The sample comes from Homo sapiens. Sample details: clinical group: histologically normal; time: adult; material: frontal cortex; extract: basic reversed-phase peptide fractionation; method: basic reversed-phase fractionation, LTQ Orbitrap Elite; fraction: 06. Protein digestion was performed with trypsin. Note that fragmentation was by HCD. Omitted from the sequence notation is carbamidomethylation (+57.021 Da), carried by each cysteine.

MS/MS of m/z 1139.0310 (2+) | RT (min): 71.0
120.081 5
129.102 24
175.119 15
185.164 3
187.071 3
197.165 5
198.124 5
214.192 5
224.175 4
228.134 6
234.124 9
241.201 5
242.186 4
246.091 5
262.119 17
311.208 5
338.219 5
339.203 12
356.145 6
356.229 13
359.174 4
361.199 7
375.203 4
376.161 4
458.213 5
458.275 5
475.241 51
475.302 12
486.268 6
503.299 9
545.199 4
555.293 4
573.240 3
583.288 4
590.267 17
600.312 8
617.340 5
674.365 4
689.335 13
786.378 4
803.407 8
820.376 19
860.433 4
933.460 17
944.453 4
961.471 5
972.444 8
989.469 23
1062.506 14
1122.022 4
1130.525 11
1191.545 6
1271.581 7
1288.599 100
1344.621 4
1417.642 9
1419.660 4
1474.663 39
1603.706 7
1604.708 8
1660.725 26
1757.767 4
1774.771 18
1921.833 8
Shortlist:
1. KLNFNGEGEPEELMVDNWR (confidence 0.99)
Modified residues: none
Matched intensity: 87%
Bonds covered: 17 of 18
Taxon: Homo sapiens
Measured neutral mass: 2276.047 Da
Order taken from the database: K1-L2
Fragment assignments: 175.119 [y1]; 361.199 [y2]; 475.241 [y3]; 590.267 [y4]; 689.335 [y5]; 820.376 [y6]; 933.460 [y7]; 1062.506 [y8]; 1191.545 [y9]; 1288.599 [y10]; 1417.642 [y11]; 1474.663 [y12]; 1603.706 [y13]; 1660.725 [y14]; 1774.771 [y15]; 1921.833 [y16]; 242.186 [b2]; 356.229 [b3]; 503.299 [b4]; 617.340 [b5]; 674.365 [b6]; 803.407 [b7]; 860.433 [b8]; 989.469 [b9]; 458.213 [y3-NH3]; 573.240 [y4-NH3]; 1271.581 [y10-NH3]; 224.175 [b2-H2O]; 338.219 [b3-H2O]; 339.203 [b3-NH3]; 486.268 [b4-NH3]; 600.312 [b5-NH3]; 786.378 [b7-NH3]; 972.444 [b9-NH3]; 214.192 [a2]; 475.302 [a4]; 961.471 [a9]; 1130.525 [parent-NH3++]; 187.071 [internal GE]; 228.134 [internal LN]; 234.124 [internal NF-CO]; 262.119 [internal NF]; 356.145 [internal EPE]; 375.203 [internal LNF]; 376.161 [internal NFN]; 120.081 [imm F]; 1604.708 [y13 isotope]